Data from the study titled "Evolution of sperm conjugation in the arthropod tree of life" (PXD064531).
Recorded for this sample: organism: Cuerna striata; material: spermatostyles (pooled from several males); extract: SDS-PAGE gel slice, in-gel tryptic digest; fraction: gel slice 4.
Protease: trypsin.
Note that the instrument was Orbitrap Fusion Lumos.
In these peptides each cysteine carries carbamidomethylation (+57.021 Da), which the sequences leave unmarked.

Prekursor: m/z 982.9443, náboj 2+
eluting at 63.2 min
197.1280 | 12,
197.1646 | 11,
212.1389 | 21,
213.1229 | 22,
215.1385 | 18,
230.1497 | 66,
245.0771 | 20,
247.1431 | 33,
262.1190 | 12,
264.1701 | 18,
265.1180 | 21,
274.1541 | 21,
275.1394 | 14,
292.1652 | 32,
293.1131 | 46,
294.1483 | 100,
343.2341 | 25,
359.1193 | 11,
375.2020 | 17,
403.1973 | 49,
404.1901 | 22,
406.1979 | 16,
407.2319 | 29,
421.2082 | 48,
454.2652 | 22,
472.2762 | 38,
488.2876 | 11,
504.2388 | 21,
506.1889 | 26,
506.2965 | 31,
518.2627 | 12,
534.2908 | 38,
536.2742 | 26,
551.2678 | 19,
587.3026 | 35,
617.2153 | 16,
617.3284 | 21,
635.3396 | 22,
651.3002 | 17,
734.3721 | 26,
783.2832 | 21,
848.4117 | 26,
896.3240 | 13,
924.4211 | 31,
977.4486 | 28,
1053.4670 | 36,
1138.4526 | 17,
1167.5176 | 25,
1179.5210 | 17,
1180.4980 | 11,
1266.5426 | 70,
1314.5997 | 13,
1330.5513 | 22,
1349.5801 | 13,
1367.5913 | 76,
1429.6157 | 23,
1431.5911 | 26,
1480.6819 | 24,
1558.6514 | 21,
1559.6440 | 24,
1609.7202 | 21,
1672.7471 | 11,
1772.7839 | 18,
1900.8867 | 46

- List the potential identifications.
  KYELTSSDENFDEIM(ox)K (0.99)

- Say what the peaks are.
  y2-CH4SO = 230.1497; a2 = 264.1701; b2-H2O = 274.1541; b2-NH3 = 275.1394; b2 = 292.1652; y2 = 294.1483; y3-CH4SO = 343.2341; internal DEN = 359.1193; b3-H2O = 403.1973; internal YEL = 406.1979; y3 = 407.2319; b3 = 421.2082; y4-CH4SO = 472.2762; internal DENF = 506.1889; a4 = 506.2965; y4-H2O = 518.2627; b4 = 534.2908; y4 = 536.2742; y5-CH4SO = 587.3026; b5-H2O = 617.3284; b5 = 635.3396; y5 = 651.3002; y6-CH4SO = 734.3721; y7-CH4SO = 848.4117; b8 = 924.4211; b9 = 1053.4670; b10 = 1167.5176; y10-CH4SO = 1179.5210; y11-CH4SO = 1266.5426; y11 = 1330.5513; y12-CH4SO = 1367.5913; b12 = 1429.6157; y12 = 1431.5911; y13-CH4SO = 1480.6819; b13 = 1558.6514; b13 M+1 = 1559.6440; y14-CH4SO = 1609.7202; y15-CH4SO = 1772.7839

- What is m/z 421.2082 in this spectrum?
  m/z: 421.2082 | Ion: b3 | Description: the first 3 residues (KYE), charge 1+

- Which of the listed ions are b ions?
  b2, b3, b4, b5, b8, b9, b10, b12 and b13.

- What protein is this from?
  Fatty acid-binding protein, muscle (g.19234, A0A1B6FBH7, Cuerna arida), residues 41 to 56.

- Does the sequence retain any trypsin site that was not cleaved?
  The peptide has 1, after K1.